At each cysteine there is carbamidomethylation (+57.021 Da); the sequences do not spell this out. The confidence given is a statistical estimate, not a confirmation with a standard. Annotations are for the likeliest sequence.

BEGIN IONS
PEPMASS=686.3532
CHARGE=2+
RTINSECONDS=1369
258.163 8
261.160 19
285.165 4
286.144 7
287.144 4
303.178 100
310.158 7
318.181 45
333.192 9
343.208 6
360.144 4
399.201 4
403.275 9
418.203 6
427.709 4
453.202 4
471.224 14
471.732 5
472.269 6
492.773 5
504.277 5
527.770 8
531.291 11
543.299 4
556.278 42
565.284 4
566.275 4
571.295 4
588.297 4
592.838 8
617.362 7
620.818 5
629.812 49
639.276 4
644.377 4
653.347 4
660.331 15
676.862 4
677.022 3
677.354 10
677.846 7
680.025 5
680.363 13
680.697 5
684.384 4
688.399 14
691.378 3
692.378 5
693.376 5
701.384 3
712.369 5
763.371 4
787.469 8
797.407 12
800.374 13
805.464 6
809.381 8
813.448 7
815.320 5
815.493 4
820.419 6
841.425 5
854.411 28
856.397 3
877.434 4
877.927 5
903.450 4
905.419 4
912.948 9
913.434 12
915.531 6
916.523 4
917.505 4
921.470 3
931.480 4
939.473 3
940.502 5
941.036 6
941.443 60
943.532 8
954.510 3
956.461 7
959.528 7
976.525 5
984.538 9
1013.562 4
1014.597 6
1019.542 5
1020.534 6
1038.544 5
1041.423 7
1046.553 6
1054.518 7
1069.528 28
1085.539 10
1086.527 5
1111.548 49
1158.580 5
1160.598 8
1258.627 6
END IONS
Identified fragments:
303.178  y2
418.203  y3
531.291  y4
660.331  y5
399.201  y6 2+
854.411  y7
427.709  y7 2+
941.443  y8
471.224  y8 2+
1054.518  y9
527.770  y9 2+
1111.548  y10
556.278  y10 2+
1258.627  y11
629.812  y11 2+
261.160  b2
318.181  b3
712.369  b7
841.425  b8
954.510  b9
1069.528  b10
285.165  y2-H2O
684.384  a7
677.354  p-H2O 2+
677.846  p-NH3 2+
Proposed peptide: IFGLSGHELDQR [99%]
PTMs: none | Chemical formula: C60H94N18O19 | Explained intensity: 55% | Bond coverage: 10 of 11 | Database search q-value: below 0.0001 | Protein match: ABC transporter (BHS09_28925, A0AAE6G467) | Taxon: Myxococcus xanthus | Precursor neutral mass: 1370.692 Da | Residues whose order the peaks leave open: Q11-R12
Probably mixed in: THESDTGSPEVQVALLSER [z=3] - y4 504.277, y5 617.362, y6 688.399, y7 787.469, b8 815.320, y8 915.531, y9 1014.597

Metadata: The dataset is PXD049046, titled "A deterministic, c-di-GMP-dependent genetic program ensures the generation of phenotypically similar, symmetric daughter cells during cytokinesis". organism=Myxococcus xanthus. Conditions of this sample: material: cells; treatment: biotin 100 µM and cephalexin 35 µg/ml; time: 4 h; medium: 1% CTT liquid medium; extract: streptavidin enrichment of biotinylated proteins, on-bead tryptic digest. The proteins underwent trypsin digestion. The fragmentation method was HCD, and the measurements were made on Orbitrap Exploris 480.